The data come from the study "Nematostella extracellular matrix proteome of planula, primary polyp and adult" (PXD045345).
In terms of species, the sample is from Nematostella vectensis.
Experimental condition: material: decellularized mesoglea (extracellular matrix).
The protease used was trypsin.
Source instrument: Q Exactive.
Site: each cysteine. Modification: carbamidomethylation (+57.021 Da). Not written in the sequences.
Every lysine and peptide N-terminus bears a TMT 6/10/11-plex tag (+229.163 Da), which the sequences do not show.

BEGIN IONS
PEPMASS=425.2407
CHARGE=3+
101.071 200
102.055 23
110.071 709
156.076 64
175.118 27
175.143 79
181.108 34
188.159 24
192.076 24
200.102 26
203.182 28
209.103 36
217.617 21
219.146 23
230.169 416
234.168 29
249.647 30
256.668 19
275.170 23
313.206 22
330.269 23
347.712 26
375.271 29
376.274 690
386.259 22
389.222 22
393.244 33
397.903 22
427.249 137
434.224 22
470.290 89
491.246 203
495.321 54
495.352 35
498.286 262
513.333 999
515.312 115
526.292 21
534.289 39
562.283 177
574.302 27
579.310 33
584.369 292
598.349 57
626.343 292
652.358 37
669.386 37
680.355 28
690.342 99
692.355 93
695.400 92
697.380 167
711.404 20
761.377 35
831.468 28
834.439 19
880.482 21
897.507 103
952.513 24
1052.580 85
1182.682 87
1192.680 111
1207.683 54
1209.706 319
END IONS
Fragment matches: y1 376.274, y2 513.333, y3 584.369, y7 897.507, b2 434.224, b3 491.246, b4 562.283, b5 690.342, b6 761.377, y2-H2O 495.321, y4-NH3 695.400, y7-NH3 880.482, b3-CH4SO 427.249, b4-CH4SO 498.286, b5-CH4SO 626.343, b6-CH4SO 697.380, b7-CH4SO 834.439, a4 534.289, internal AH-CO 181.108, internal AQ 200.102, internal AH 209.103, immonium Q 101.071, immonium H 110.071, tag ion 230.169
Match: M[Oxidation]GGAQAHK
Chance of being right: 99%
Modifications: oxidation on M1 | Elemental formula: C48[13C]8H94N14[15N]2O15S | Error: -0.9 ppm | Intensity explained: 73% | Cleavages seen: 7 of 7 | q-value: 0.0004 | Source protein: Coiled-coil domain-containing protein 93 (NEMVEDRAFT_v1g90329, A7RQW5) | Location: 294-301 | Species: Nematostella vectensis